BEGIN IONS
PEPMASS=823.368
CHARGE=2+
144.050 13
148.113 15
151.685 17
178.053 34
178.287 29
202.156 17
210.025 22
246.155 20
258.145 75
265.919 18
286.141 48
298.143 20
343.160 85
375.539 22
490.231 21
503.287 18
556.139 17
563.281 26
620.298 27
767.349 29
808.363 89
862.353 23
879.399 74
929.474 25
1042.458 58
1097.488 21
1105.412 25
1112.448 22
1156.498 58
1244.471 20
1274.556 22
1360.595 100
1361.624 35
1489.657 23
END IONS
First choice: (+57.02)-VEGFNYAGMGNSTNK (0.75); alternatively VE(+57.02)GFNYAGMGNSTNK (0.10); alternatively something else (0.15)
Too few site-determining ions to place the modification firmly.
From protein: ATP-dependent RNA helicase A (Dhx9, O70133) | Position in protein: 40-54 | Species: Mus musculus
Peak identities, assuming the first:
  1360.60 y13
  808.36 y8
  343.16 b3
  258.15 a2
  879.40 y9
  1156.50 y11
  1042.46 y10
  286.14 b2
  767.35 b6
  620.30 y6
  563.28 y5
  1489.66 y14
  490.23 b4

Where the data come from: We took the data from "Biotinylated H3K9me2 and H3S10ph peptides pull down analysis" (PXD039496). The sample was sourced from Mus musculus. Mouse spermatogonial stem cells were differentiated in vitro for 48 h by co-culture with testicular somatic cells, and lysates were used for pull-down with biotinylated histone H3 peptides. Unmodified H3, H3K9me2 and H3S10ph peptide baits (three replicates each) were compared to identify modification-specific binding proteins. Recorded for this sample: strain: EGFP-SSC cell line; material: spermatogonial stem cell lysate; treatment: H3S10ph peptide bait; time: 48 h differentiation co-culture; extract: biotin-streptavidin peptide pull-down, on-bead digest. Proteolysis: trypsin. Recorded on Orbitrap Fusion Lumos. The peak lists were processed by MaxQuant, which moves fragments of known charge to their 1+ m/z.